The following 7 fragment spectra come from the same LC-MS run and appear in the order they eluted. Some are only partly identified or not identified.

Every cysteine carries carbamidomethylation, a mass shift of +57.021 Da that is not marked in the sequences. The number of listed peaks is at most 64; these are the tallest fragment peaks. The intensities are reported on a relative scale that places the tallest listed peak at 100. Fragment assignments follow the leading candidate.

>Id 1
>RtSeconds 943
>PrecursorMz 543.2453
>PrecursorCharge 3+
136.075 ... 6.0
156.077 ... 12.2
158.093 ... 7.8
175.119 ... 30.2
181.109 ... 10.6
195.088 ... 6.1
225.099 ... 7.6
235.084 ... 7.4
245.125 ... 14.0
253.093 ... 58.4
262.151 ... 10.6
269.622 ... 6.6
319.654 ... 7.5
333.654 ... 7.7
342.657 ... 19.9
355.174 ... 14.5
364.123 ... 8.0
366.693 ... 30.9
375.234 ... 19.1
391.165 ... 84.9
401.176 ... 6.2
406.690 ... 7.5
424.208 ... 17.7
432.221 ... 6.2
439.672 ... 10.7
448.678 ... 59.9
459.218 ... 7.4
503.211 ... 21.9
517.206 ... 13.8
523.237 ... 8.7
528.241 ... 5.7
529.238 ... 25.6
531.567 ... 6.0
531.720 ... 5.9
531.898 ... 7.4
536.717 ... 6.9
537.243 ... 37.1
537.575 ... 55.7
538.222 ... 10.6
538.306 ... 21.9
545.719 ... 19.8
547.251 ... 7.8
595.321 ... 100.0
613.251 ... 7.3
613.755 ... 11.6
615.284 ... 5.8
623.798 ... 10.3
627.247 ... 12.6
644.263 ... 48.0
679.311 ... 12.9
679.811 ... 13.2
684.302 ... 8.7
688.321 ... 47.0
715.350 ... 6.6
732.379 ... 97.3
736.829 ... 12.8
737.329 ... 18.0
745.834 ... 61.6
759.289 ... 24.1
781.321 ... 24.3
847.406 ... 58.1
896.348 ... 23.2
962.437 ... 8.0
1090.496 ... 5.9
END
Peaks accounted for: -
Best candidate: no reliable match
Part of the spectrum fits: HNERQDDHGYISR (3+), giving y1 at 175.119 | y2 at 262.151 | y3 at 375.234 | y5 at 595.321 | y6 at 732.379 | y7 at 847.406 | y8 at 962.437 | y9 at 1090.496

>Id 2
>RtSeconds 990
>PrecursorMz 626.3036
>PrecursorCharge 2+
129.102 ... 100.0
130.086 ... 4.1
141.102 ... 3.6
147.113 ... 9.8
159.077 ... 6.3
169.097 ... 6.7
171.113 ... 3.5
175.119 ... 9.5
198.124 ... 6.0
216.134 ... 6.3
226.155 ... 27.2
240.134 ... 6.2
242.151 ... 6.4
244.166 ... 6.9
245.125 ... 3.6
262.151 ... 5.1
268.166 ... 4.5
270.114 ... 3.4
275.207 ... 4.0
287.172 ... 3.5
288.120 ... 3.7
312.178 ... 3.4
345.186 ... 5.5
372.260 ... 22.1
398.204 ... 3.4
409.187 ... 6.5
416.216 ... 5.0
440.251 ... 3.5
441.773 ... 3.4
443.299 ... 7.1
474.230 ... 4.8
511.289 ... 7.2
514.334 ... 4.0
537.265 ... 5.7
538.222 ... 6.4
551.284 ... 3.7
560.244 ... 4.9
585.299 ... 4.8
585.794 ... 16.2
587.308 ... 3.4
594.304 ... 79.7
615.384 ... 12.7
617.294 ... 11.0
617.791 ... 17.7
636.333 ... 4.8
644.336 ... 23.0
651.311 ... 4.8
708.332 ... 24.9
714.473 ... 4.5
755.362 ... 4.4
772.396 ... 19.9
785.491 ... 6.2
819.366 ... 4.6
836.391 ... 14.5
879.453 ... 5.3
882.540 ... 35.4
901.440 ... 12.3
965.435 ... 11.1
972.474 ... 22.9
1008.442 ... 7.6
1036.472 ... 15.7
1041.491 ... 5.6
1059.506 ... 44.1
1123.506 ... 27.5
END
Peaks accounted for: y1 at 175.119 | y2 at 262.151 | y3 at 409.187 | y4 at 538.222 | y5 at 651.311 | y6 at 708.332 | y7 at 836.391 | y8 at 965.435 | y9 at 1036.472 | y10 at 1123.506 | b2 at 216.134 | b3 at 287.172 | b4 at 416.216 | y2-17 at 245.125 | y3-64 at 345.186 | y4-64 at 474.230 | y6-64 at 644.336 | y7-64 at 772.396 | y7-17 at 819.366 | y8-64 at 901.440 | y9-64 at 972.474 | y10-64 at 1059.506 | b2-18 at 198.124 | b4-18 at 398.204 | parent-64(2+) at 594.304 | parent-18(2+) at 617.294 | parent-17(2+) at 617.791 | int. SAE at 288.120
Best candidate: KSAEQGLEM(ox)SR (confident)
Modified residues: oxidation on M9; Intensity explained: 52%; Backbone bonds with an ion: 10 of 10; Residues whose order the peaks leave open: none

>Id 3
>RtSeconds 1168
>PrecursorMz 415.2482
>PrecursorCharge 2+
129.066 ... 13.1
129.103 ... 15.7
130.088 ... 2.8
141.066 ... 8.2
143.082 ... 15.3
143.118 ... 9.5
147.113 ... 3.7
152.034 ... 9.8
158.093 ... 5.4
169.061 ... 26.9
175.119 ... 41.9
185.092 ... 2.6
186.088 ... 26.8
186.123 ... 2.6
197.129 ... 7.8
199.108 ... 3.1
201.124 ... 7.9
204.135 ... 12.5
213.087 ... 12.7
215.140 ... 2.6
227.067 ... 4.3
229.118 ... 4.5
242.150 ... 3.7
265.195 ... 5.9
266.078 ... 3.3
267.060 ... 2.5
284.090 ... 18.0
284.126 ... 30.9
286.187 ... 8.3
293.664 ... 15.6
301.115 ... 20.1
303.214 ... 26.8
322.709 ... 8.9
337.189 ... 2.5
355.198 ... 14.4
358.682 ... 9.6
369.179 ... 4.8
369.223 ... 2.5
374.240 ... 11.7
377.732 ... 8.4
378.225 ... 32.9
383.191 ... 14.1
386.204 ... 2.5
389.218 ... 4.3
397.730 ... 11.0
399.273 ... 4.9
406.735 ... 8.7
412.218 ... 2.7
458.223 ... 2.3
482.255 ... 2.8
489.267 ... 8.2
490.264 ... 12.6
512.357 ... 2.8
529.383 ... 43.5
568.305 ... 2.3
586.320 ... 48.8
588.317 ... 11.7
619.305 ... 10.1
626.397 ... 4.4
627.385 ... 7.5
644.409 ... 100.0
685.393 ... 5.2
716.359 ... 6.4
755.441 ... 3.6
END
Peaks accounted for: y1 at 175.119 | y2 at 303.214 | y4 at 529.383 | y4(2+) at 265.195 | y5 at 644.409 | y5(2+) at 322.709 | b2 at 186.088 | b3 at 301.115 | y2-17 at 286.187 | y3-17 at 399.273 | y4-17 at 512.357 | y5-18 at 626.397 | y5-17 at 627.385 | y6-17 at 755.441 | y6-18(2+) at 377.732 | y6-17(2+) at 378.225 | b2-17 at 169.061 | b3-17 at 284.090 | a2 at 158.093 | parent-17(2+) at 406.735 | int. DL-28 at 201.124 | int. DL at 229.118
Best candidate: GQDLLKR (unlikely)

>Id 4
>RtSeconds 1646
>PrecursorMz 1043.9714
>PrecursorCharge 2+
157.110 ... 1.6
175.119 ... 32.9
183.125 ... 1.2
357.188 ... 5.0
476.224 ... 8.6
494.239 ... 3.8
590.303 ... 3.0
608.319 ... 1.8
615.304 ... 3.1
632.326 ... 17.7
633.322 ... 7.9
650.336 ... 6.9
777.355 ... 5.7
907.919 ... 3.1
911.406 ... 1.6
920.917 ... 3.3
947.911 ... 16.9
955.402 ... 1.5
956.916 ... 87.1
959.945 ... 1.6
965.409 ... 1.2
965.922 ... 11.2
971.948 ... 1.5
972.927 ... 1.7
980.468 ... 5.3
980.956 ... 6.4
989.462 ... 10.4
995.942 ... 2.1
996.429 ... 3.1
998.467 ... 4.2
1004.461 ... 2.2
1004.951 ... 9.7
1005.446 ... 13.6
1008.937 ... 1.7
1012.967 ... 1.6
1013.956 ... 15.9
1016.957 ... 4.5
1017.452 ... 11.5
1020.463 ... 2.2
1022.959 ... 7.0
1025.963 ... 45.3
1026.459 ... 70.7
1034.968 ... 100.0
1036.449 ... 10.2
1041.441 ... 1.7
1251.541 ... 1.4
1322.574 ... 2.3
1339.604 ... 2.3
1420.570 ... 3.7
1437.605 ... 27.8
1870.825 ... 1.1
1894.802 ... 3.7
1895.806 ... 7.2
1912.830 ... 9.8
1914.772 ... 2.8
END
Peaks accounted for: y1 at 175.119 | y4 at 494.239 | y5 at 650.336 | y17(2+) at 965.922 | b3 at 357.188 | b7 at 777.355 | b11 at 1251.541 | b12 at 1322.574 | b13 at 1437.605 | b17 at 1912.830 | b17(2+) at 956.916 | y1-18 at 157.110 | y4-18 at 476.224 | y5-18 at 632.326 | b13-17 at 1420.570 | b17-18 at 1894.802 | b17-17 at 1895.806 | b17-18(2+) at 947.911 | parent-18(2+) at 1034.968
Best candidate: RAEFSGECSNLADRGFDR (probable)
Modified residues: only the fixed ones; Intensity explained: 57%; Backbone bonds with an ion: 8 of 17; Residues whose order the peaks leave open: A2-E3, F4-E7, C8-L11, G15-D17

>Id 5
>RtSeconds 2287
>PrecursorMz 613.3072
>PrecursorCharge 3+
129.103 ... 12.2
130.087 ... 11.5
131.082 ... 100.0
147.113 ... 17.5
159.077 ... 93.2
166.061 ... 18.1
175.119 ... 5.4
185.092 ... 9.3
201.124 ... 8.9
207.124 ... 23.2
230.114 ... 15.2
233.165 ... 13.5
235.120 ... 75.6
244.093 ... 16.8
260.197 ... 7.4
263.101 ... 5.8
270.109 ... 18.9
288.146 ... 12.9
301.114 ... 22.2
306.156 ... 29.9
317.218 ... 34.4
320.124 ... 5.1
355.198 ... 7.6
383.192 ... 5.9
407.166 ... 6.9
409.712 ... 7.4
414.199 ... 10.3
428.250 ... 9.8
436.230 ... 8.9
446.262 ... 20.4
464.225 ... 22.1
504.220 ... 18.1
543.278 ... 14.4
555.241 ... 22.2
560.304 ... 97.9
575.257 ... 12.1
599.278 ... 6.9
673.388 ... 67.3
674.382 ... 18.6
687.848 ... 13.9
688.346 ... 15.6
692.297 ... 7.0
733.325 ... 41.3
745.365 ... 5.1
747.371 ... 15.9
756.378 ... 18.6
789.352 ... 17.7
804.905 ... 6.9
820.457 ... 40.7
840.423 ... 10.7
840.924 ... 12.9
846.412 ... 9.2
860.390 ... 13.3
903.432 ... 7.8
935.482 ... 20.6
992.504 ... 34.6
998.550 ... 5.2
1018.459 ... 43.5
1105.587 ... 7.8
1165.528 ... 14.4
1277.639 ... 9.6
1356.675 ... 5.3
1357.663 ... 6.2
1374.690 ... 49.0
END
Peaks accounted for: y1 at 147.113 | y2 at 260.197 | y3 at 317.218 | y4 at 446.262 | y5 at 560.304 | y6 at 673.388 | y7 at 820.457 | y8 at 935.482 | y9 at 992.504 | y10 at 1105.587 | y12 at 1277.639 | y13 at 1374.690 | y13(2+) at 687.848 | y14(2+) at 756.378 | y15(2+) at 804.905 | y16(2+) at 840.423 | b2 at 159.077 | b3 at 230.114 | b5 at 464.225 | b8 at 733.325 | b9 at 846.412 | b10 at 903.432 | b11 at 1018.459 | b12 at 1165.528 | y1-18 at 129.103 | y1-17 at 130.087 | y4-18 at 428.250 | y5-17 at 543.278 | y13-18 at 1356.675 | y13-17 at 1357.663 | y14-18(2+) at 747.371 | a2 at 131.082 | a5 at 436.230 | int. PH-28 at 207.124 | int. PH at 235.120 | int. NE at 244.093 | int. DF at 263.101 | int. PGD at 270.109 | int. NEG at 301.114 | int. APH at 306.156 | int. GDF at 320.124 | int. PGDI at 383.192 | int. HPGD at 407.166 | int. INEG at 414.199 | int. PHPGD at 504.220 | int. PGDIGD at 555.241 | y13(2+)+i at 688.346 | y16(2+)+i at 840.924
Best candidate: SAAPHPGDIGDFINEGLK (confident)
Modified residues: none; Intensity explained: 87%; Backbone bonds with an ion: 15 of 17; Residues whose order the peaks leave open: S1-A2, G7-D8

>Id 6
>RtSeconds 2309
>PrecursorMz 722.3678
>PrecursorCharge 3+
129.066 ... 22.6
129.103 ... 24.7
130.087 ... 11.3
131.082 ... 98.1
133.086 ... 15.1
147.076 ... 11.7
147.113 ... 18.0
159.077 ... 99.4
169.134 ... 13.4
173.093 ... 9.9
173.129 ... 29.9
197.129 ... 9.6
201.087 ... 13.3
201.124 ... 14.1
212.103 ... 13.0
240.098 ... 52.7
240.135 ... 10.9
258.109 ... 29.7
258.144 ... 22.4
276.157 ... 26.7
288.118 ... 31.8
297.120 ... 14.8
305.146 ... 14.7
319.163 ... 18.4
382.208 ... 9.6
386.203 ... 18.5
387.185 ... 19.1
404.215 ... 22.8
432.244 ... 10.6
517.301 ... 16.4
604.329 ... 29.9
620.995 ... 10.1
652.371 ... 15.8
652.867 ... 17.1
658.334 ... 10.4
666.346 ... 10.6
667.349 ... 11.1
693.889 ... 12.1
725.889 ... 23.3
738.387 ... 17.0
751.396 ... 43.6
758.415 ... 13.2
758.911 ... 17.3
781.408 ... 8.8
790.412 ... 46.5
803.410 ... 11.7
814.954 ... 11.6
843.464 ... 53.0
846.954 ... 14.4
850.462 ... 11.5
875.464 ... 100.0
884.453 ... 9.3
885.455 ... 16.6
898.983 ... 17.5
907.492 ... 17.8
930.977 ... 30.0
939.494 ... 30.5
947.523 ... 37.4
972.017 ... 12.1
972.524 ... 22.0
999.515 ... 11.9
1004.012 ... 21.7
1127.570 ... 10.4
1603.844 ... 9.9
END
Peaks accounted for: y1 at 147.113 | y2 at 276.157 | y3 at 404.215 | y4 at 517.301 | y5 at 604.329 | y6 at 751.396 | y7 at 850.462 | y8 at 947.523 | y11(2+) at 652.371 | y12(2+) at 725.889 | y13(2+) at 790.412 | y14(2+) at 846.954 | y15(2+) at 875.464 | y16(2+) at 939.494 | y17(2+) at 1004.012 | b2 at 159.077 | b3 at 288.118 | y1-18 at 129.103 | y1-17 at 130.087 | y2-18 at 258.144 | y3-18 at 386.203 | y3-17 at 387.185 | y12-64(2+) at 693.889 | y13-64(2+) at 758.415 | y13-18(2+) at 781.408 | y14-64(2+) at 814.954 | y15-64(2+) at 843.464 | y16-64(2+) at 907.492 | y16-17(2+) at 930.977 | y17-64(2+) at 972.017 | a2 at 131.082 | int. PV-28 at 169.134 | int. AE-28 at 173.093 | int. SL-28 at 173.129 | int. PV at 197.129 | int. AE at 201.087 | int. SL at 201.124 | int. EQ-18 at 240.098 | int. EQ at 258.109 | y11(2+)+i at 652.867 | y13-64(2+)+i at 758.911 | y17-64(2+)+i at 972.524
Best candidate: SAEQGLEM(ox)SRLPVFSLQEK (confident)
Modified residues: oxidation on M8; Intensity explained: 80%; Backbone bonds with an ion: 15 of 18; Residues whose order the peaks leave open: S1-A2, S9-L11

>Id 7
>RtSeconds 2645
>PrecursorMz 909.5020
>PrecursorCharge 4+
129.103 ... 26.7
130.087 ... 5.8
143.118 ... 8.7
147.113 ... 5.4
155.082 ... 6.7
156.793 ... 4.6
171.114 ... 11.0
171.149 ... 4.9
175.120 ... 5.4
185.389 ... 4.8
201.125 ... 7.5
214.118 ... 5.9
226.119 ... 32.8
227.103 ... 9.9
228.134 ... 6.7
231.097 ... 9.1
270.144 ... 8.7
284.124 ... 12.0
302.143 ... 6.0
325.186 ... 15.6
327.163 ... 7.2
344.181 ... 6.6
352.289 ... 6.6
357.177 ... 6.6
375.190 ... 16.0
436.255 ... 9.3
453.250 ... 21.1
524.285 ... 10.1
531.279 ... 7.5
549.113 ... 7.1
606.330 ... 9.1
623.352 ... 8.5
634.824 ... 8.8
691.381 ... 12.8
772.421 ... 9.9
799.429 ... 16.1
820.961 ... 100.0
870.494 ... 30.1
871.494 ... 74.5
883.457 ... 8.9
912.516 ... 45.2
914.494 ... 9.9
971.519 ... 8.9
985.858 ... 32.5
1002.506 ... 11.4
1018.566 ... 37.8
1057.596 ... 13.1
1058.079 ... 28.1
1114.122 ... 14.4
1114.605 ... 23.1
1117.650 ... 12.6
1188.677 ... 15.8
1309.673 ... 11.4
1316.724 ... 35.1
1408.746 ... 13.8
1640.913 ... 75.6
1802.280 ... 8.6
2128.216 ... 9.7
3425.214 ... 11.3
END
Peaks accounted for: y1 at 175.120 | y8 at 871.494 | y8(2+) at 436.255 | y9 at 1018.566 | y10 at 1117.650 | y11 at 1188.677 | y12 at 1316.724 | y14(2+) at 772.421 | y15 at 1640.913 | y15(2+) at 820.961 | y16(2+) at 870.494 | y20(2+) at 1057.596 | y21(2+) at 1114.122 | b7 at 799.429 | b8 at 912.516 | b13 at 1309.673 | b14 at 1408.746 | int. IG-28 at 143.118 | int. GP at 155.082 | int. IG at 171.114 | int. LS at 201.125 | int. GGV at 214.118 | int. PQ at 226.119 | int. PE at 227.103 | int. NL at 228.134 | int. GPE at 284.124 | int. VPQ at 325.186 | int. SSTV at 375.190 | int. PQVQA at 524.285 | int. PQVQAV at 623.352
Best candidate: IKQDSNLIGPEGGVLSSTVVPQVQAVFPEGALTKR (probable)
Modified residues: none; Intensity explained: 68%; Backbone bonds with an ion: 14 of 34; Residues whose order the peaks leave open: I1-L7, G9-G13, S16-V19, Q22-V23, P28-K34

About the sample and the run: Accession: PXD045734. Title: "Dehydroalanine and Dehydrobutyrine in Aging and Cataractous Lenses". The specimen is from Homo sapiens. The study quantifies dehydroalanine and dehydrobutyrine modifications on human lens proteins as a function of donor age and age-related nuclear cataract. Lenses from donors of different age groups, with or without cataract, were dissected into regions and fractionated by solubility before label-free proteomics. The sample: material: lens fiber cells; extract: urea-insoluble fraction. The protein sample was treated with trypsin for digestion. Data were collected with HCD fragmentation on Q Exactive.